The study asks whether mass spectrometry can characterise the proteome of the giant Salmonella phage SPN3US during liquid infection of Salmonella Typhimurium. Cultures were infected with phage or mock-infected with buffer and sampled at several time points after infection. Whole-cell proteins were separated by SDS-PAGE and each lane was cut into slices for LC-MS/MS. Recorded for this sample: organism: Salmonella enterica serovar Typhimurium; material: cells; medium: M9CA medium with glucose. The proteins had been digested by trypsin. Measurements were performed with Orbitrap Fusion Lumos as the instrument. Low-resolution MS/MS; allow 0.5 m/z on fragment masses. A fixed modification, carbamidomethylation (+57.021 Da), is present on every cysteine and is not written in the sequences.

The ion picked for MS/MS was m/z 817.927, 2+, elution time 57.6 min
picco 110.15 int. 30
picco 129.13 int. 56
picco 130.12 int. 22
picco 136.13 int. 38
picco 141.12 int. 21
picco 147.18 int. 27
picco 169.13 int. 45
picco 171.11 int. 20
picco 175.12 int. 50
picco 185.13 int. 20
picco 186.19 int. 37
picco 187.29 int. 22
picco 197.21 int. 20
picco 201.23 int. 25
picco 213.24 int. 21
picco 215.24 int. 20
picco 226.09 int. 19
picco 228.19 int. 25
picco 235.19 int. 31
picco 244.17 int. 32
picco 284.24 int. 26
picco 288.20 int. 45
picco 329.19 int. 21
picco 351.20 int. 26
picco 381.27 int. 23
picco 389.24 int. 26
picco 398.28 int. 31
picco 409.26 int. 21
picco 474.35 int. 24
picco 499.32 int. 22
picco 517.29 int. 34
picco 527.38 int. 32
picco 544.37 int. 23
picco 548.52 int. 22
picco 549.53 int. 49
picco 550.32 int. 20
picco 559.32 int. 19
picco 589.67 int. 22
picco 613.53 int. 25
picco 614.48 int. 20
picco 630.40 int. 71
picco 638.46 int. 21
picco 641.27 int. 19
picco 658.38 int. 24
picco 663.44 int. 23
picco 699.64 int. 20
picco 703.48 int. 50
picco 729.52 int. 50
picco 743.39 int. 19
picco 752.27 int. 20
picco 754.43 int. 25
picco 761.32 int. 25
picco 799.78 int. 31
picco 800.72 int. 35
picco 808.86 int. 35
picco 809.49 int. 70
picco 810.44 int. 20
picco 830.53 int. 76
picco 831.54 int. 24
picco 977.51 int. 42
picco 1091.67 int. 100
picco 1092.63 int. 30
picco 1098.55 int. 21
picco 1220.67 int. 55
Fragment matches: -
Candidate peptides: not identified